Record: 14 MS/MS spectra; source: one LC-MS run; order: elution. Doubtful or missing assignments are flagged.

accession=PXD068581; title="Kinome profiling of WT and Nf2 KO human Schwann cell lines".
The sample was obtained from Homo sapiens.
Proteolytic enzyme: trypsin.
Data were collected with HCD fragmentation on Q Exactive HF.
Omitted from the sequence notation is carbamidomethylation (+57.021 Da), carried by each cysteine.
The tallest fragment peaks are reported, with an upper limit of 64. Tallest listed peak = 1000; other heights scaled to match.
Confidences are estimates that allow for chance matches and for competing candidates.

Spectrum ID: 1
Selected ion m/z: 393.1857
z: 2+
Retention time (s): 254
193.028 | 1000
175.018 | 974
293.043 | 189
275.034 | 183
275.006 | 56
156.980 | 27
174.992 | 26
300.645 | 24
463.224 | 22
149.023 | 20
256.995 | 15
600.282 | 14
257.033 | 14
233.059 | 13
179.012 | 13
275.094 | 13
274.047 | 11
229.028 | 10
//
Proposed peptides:
1. GQHGSGSR, probability 0.60
2. something unlisted, probability 0.40
Ion assignments: y5 = 463.224, y6 = 600.282, y6^2 = 300.645

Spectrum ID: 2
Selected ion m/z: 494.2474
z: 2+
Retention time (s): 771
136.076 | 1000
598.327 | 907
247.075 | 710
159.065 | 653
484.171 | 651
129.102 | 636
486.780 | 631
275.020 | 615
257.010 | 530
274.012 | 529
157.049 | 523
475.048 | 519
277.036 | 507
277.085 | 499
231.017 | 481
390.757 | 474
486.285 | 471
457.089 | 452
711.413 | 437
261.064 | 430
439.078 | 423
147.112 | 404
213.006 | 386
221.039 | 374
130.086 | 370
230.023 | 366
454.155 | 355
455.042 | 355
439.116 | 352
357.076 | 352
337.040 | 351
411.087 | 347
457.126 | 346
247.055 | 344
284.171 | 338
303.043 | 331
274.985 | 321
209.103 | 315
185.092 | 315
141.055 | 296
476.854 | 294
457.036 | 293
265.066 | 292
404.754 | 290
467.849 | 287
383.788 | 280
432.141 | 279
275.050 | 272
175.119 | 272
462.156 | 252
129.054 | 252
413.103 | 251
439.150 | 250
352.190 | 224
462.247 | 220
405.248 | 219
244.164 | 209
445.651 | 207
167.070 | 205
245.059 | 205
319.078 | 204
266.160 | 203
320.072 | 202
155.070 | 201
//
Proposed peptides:
1. M(ox)EIGSVAHK, probability 0.65
2. something unlisted, probability 0.35
Ion assignments: y1 = 147.112, y2 = 284.171, y6 = 598.327, y7 = 711.413, b2 = 277.085, y1-H2O = 129.102, y1-NH3 = 130.086, y2-H2O = 266.160, precursor-CH4SO^2 = 462.247

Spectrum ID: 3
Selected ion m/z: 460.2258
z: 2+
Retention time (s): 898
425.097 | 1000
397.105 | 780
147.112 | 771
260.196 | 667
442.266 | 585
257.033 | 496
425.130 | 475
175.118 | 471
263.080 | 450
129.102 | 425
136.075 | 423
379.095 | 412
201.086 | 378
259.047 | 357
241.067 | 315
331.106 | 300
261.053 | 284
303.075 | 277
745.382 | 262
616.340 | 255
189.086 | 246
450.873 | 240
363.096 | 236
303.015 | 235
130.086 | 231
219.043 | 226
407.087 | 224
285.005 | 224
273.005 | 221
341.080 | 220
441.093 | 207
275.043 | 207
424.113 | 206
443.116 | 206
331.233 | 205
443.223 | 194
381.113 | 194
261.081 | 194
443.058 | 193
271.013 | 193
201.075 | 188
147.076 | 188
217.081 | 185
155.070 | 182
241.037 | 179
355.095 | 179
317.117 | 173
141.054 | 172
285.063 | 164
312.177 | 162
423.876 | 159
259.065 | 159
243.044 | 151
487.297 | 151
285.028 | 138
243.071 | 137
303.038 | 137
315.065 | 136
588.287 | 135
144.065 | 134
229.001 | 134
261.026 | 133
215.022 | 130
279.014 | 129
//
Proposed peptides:
1. SSEEQLAR, probability 0.70
2. something unlisted, probability 0.30
Ion assignments: y1 = 175.118, y4 = 487.297, y5 = 616.340, y6 = 745.382, a2 = 147.076

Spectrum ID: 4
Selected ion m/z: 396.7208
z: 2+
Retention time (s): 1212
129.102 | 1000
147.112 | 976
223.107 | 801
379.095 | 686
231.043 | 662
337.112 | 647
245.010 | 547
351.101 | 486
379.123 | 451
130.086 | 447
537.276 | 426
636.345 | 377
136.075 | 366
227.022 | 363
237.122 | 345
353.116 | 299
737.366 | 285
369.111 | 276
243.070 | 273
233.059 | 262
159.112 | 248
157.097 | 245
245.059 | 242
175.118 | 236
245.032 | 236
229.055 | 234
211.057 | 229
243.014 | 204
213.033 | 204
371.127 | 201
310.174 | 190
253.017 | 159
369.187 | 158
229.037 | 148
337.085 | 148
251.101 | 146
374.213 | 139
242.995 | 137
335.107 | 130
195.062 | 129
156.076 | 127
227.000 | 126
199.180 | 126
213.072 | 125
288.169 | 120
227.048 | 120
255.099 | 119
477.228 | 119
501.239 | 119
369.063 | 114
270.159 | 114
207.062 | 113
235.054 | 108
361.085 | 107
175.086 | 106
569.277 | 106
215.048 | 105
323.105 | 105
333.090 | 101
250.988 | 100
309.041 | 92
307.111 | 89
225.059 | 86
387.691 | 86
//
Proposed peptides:
1. GVVYQAR, probability 0.45
2. something unlisted, probability 0.55
Ion assignments: y1 = 175.118, y3 = 374.213, y4 = 537.276, y5 = 636.345, b2 = 157.097, a2 = 129.102, Y immonium = 136.075

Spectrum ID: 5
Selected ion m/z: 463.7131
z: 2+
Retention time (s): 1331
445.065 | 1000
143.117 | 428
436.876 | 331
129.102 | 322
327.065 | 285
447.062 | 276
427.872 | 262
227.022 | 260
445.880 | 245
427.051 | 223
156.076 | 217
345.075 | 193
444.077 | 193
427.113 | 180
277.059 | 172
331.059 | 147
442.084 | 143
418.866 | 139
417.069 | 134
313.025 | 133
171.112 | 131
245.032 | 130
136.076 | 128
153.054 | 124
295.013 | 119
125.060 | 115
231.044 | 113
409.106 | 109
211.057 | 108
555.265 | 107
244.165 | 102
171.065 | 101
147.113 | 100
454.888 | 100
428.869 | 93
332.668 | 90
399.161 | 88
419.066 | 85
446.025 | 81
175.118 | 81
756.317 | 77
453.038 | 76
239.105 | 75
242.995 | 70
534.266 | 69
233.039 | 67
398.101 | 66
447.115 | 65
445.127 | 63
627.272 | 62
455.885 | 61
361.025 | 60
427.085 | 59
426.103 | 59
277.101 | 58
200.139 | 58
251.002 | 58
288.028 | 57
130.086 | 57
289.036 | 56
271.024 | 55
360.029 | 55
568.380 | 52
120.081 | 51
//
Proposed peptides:
1. AVEDINEH, probability 0.45
2. something unlisted, probability 0.55
Ion assignments: y1 = 156.076, y3 = 399.161, y5 = 627.272, y6 = 756.317, b2 = 171.112, a2 = 143.117

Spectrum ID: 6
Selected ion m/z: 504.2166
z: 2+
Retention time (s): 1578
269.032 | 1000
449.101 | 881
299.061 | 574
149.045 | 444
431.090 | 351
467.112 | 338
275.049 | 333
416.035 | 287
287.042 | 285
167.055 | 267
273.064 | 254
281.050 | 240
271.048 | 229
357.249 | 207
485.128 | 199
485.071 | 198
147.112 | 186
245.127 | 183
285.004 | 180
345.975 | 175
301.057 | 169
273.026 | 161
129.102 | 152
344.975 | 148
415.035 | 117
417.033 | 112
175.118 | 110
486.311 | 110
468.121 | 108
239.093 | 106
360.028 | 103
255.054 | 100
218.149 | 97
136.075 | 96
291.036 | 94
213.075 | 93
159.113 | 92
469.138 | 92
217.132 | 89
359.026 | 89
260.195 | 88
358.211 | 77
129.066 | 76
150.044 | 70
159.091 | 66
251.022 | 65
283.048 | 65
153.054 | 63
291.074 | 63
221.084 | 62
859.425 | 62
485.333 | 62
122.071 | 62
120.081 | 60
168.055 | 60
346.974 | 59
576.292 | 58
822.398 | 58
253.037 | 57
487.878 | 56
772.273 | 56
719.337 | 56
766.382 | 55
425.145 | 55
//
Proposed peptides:
1. QCWEADAK, probability 0.50
2. something unlisted, probability 0.50
Ion assignments: y1 = 147.112, y2 = 218.149, y6 = 719.337, y1-H2O = 129.102, b6-H2O = 772.273, W immonium = 159.091

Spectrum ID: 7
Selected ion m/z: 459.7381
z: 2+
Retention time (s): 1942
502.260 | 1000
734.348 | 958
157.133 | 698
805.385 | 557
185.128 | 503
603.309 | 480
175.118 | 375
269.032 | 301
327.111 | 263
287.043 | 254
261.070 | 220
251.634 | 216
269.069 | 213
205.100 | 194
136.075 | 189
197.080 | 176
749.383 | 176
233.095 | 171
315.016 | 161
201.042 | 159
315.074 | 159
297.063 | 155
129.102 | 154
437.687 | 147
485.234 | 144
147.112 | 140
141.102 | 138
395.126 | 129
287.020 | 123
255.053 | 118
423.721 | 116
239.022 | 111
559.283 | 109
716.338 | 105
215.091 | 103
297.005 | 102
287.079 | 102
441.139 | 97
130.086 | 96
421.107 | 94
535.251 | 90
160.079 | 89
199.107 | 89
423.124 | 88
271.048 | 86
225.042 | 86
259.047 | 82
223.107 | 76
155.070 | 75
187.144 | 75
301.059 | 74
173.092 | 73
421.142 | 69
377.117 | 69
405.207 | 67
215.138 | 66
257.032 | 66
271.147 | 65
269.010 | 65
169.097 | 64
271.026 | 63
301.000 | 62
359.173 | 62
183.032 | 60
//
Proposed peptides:
1. LAMTPTER, probability 0.99
Mods: none
Calculated monoisotopic mass: 917.4641 Da
Order taken from the database: T6-E7
Ion assignments: y1 = 175.118, y3 = 405.207, y4 = 502.260, y4^2 = 251.634, y5 = 603.309, y6 = 734.348, y7 = 805.385, b2 = 185.128, y4-NH3 = 485.234, y6-H2O = 716.338, a2 = 157.133, int. TP = 199.107, int. MT-CO = 205.100, int. MT = 233.095

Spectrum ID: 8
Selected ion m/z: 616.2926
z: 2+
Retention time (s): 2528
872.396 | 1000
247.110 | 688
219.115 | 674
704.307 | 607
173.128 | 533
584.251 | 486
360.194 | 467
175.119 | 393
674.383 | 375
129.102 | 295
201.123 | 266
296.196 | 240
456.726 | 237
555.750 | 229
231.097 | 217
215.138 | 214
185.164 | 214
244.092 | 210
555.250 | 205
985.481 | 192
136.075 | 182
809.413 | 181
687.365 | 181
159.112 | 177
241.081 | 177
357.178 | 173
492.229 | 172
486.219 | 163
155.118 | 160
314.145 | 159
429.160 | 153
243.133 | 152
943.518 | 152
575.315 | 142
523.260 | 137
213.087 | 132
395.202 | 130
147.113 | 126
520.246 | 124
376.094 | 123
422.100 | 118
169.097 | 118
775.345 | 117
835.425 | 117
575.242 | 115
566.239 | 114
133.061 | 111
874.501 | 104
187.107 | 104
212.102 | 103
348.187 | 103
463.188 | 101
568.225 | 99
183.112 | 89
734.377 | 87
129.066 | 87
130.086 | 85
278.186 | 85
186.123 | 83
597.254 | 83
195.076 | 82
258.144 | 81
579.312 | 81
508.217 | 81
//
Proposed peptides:
1. M(ox)VLPAPDTDEK, probability 0.99
Mods: oxidation on M1
Calculated monoisotopic mass: 1230.5802 Da
Order taken from the database: M1-V2, P6-D7, T8-E10
Ion assignments: y1 = 147.113, y4 = 492.229, y6 = 704.307, y7 = 775.345, y8 = 872.396, y9 = 985.481, b2 = 247.110, b3 = 360.194, y1-H2O = 129.102, y1-NH3 = 130.086, y2-H2O = 258.144, b2-CH4SO = 183.112, b3-CH4SO = 296.196, a2 = 219.115, int. PDTD = 429.160, int. PAPDTD = 597.254

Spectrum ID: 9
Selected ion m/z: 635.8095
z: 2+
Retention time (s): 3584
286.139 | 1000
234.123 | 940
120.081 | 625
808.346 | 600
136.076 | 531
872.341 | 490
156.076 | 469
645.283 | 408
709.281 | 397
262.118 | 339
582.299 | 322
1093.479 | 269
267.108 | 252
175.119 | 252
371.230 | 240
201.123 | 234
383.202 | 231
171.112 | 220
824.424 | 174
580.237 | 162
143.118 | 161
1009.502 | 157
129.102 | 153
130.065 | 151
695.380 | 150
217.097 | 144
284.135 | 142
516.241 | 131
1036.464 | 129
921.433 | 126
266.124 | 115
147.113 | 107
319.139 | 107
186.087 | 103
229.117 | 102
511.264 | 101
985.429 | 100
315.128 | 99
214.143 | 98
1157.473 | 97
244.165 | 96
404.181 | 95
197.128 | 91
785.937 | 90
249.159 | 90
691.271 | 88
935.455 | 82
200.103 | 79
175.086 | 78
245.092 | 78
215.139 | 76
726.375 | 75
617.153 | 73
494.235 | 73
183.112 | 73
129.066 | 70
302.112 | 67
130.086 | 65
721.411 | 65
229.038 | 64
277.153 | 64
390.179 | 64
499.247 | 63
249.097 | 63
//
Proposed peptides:
1. NFGQELAQVQH, probability 0.99
Mods: none
Calculated monoisotopic mass: 1269.6102 Da
Order taken from the database: N1-F2
Ion assignments: y1 = 156.076, y2 = 284.135, y3 = 383.202, y4 = 511.264, y5 = 582.299, y6 = 695.380, y7 = 824.424, y9 = 1009.502, b2 = 262.118, b3 = 319.139, y2-H2O = 266.124, y2-NH3 = 267.108, y4-NH3 = 494.235, y8-NH3 = 935.455, b2-NH3 = 245.092, b3-NH3 = 302.112, a2 = 234.123, int. GQE = 315.128, F immonium = 120.081

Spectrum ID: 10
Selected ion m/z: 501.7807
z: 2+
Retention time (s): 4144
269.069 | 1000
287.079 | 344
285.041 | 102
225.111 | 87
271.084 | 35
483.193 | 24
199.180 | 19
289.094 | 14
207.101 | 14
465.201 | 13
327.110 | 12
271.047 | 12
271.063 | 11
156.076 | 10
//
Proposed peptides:
1. QSLDALLSR, probability 0.35
2. something unlisted, probability 0.65
Ion assignments: -

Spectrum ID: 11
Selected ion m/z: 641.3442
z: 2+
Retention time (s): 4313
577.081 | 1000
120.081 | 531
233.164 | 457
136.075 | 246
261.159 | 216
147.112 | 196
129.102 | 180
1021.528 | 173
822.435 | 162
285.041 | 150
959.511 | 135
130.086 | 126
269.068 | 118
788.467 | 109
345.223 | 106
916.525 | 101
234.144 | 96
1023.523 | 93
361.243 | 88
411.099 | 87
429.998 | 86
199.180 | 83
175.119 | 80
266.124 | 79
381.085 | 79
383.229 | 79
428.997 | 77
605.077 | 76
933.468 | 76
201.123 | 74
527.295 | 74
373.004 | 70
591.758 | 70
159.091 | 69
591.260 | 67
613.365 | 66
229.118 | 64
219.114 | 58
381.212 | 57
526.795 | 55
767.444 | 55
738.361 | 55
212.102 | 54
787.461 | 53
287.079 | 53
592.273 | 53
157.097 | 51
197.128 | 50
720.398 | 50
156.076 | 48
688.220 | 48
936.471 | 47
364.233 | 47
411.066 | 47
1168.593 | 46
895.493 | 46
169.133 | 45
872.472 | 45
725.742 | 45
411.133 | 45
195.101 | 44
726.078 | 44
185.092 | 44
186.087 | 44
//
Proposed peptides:
1. LFAQGQYDLVK, probability 0.80
2. something unlisted, probability 0.20
Ion assignments: y1 = 147.112, y7 = 822.435, y9 = 1021.528, y10 = 1168.593, b2 = 261.159, y1-H2O = 129.102, y1-NH3 = 130.086, y8-NH3 = 933.468, a2 = 233.164, F immonium = 120.081, Y immonium = 136.075

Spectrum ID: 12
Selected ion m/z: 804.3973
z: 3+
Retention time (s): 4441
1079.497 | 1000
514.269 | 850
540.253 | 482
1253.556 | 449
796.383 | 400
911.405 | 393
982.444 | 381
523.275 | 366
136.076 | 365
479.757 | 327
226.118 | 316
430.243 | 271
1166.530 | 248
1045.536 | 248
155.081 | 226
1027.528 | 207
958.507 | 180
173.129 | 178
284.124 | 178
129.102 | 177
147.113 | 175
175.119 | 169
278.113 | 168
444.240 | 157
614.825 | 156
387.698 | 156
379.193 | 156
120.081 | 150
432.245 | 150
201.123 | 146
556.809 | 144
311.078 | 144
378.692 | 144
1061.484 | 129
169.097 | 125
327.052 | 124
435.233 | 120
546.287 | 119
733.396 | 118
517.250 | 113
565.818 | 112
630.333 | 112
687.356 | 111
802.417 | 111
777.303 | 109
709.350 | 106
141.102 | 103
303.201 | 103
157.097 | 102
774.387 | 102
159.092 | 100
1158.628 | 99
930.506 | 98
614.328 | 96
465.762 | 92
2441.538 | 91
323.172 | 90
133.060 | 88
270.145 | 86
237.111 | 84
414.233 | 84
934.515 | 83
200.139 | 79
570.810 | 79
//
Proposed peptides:
1. PGAPGHLGSLASLSSPADSYNEGVK, probability 0.99
Mods: none
Calculated monoisotopic mass: 2410.1765 Da
Order taken from the database: P1-G2, G5-H6, G23-V24
Ion assignments: y1 = 147.113, y3 = 303.201, y4 = 432.245, y5 = 546.287, y6 = 709.350, y7 = 796.383, y8 = 911.405, y9 = 982.444, y10 = 1079.497, y10^2 = 540.253, y11 = 1166.530, y12 = 1253.556, b2 = 155.081, b3 = 226.118, b4 = 323.172, b6 = 517.250, b7 = 630.333, b8 = 687.356, b9 = 774.387, b9^2 = 387.698, b10^2 = 444.240, b11 = 958.507, b11^2 = 479.757, b12 = 1045.536, b12^2 = 523.275, b13 = 1158.628, y1-H2O = 129.102, y4-H2O = 414.233, y10-H2O = 1061.484, b9-H2O^2 = 378.692, b10-H2O^2 = 435.233, b12-H2O = 1027.528, b12-H2O^2 = 514.269, b13-H2O^2 = 570.810, b14-H2O^2 = 614.328, int. AP-CO = 141.102, int. GV = 157.097, int. AP = 169.097, int. SL-CO = 173.129, int. SL = 201.123, int. YN = 278.113, int. PAD = 284.124, Y immonium = 136.076

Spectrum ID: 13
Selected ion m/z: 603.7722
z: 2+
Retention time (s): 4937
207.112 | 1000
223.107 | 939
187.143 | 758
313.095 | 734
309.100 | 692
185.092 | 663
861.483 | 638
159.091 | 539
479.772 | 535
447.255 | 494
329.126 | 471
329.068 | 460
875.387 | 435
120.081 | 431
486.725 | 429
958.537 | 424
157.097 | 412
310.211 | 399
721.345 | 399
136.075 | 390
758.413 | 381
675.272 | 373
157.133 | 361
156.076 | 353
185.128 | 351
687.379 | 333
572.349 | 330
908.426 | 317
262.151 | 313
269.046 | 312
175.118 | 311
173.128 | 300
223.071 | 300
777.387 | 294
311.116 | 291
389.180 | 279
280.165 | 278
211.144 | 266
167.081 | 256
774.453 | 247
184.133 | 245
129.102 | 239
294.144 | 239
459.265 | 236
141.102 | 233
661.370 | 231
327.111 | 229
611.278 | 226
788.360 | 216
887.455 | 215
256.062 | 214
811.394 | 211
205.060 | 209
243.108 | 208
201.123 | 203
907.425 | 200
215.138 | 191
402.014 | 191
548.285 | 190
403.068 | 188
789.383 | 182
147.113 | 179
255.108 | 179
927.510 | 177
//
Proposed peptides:
1. SFPSLGDLM(ox)SH, probability 0.85
2. something unlisted, probability 0.15
Mods: oxidation on M9
Calculated monoisotopic mass: 1205.5387 Da
Order taken from the database: S1-F2, G6-M9
Ion assignments: y1 = 156.076, y2 = 243.108, y6 = 675.272, y7 = 788.360, y8 = 875.387, y9^2 = 486.725, y6-CH4SO = 611.278, y8-CH4SO = 811.394, a2 = 207.112, F immonium = 120.081

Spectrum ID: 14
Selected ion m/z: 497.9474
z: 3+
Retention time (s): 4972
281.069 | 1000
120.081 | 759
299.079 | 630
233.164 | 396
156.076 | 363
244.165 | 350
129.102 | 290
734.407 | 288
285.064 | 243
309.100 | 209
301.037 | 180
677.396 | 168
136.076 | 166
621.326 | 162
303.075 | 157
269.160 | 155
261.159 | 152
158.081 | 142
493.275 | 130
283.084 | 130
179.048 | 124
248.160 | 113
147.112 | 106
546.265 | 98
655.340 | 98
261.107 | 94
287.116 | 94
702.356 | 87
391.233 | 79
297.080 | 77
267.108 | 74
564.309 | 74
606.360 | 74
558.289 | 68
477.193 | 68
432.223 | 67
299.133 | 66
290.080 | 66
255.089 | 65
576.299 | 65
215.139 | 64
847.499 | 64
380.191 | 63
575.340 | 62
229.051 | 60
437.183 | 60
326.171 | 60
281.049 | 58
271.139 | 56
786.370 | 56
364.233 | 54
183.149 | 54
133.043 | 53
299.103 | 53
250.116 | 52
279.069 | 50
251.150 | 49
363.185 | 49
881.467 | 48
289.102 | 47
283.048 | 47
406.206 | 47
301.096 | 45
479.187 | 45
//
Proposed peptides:
1. ILHEIALGVNYLH, probability 0.99
Mods: none
Calculated monoisotopic mass: 1490.8245 Da
Order taken from the database: I1-H3
Ion assignments: y1 = 156.076, y2 = 269.160, y3 = 432.223, y4 = 546.265, y6 = 702.356, b3 = 364.233, b4 = 493.275, b5 = 606.360, b6 = 677.396, b8 = 847.499, y2-H2O = 251.150, Y immonium = 136.076